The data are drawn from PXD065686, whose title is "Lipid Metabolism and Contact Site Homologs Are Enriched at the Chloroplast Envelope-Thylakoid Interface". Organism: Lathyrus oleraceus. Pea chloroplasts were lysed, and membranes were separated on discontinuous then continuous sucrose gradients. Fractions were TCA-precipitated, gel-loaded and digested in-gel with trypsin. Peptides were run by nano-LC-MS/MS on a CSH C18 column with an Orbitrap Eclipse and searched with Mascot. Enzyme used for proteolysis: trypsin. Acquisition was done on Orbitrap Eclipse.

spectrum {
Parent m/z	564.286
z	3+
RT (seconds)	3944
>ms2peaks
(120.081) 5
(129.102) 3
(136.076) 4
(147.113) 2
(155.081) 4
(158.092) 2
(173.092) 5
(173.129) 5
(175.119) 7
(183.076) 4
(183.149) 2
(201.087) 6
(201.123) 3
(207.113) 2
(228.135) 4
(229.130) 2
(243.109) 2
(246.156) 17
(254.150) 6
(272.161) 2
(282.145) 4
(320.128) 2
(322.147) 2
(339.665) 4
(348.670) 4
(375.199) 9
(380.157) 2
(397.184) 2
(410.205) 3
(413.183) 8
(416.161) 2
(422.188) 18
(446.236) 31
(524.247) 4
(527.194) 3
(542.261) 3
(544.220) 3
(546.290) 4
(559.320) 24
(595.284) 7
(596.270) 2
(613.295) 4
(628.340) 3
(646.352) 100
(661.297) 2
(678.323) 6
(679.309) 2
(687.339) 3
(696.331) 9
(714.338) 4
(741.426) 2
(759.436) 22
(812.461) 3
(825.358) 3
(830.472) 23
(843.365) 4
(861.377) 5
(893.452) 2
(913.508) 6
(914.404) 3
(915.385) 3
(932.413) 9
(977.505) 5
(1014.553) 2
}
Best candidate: EAVQNATM[+15.9949]ALSLAEAR
Posterior probability: 99%
Molecular formula: C69H119N21O26S; Calculated monoisotopic mass: 1689.8356 Da; Matched intensity: 78%; Source protein: K(+) efflux antiporter 2 (KIW84_045189, A0A9D4XHX9); Protein positions: 191-206; Taxon: Pisum sativum; Precursor neutral mass: 1689.836 Da; Order taken from the database: E1-A2, V3-N5
What each peak is: y6 = 646.35, y4 = 446.24, y5 = 559.32, y8 = 830.47, y7 = 759.44, y2 = 246.16, b7-H2O = 696.33, b9 = 932.41, y3 = 375.20, y1 = 175.12, b6-H2O = 595.28, b2 = 201.09, y9-CH4SO = 913.51, internal LS-CO = 173.13, a2 = 173.09, y9 = 977.51, b8 = 861.38, b2-H2O = 183.08, b3-H2O = 282.15, b5-H2O = 524.25, internal VQ = 228.14, b6 = 613.30, b7 = 714.34, b8-H2O = 843.37, b9-NH3 = 915.39, b9-H2O = 914.40, internal LS = 201.12, y6-H2O = 628.34, b5 = 542.26, b4-H2O = 410.21, y8-H2O = 812.46, y2-NH3 = 229.13, b6-NH3 = 596.27, y1-NH3 = 158.09, a3 = 272.16, internal QN = 243.11, internal ATM[+15.9949] = 320.13, y10-CH4SO = 1014.55, y7-H2O = 741.43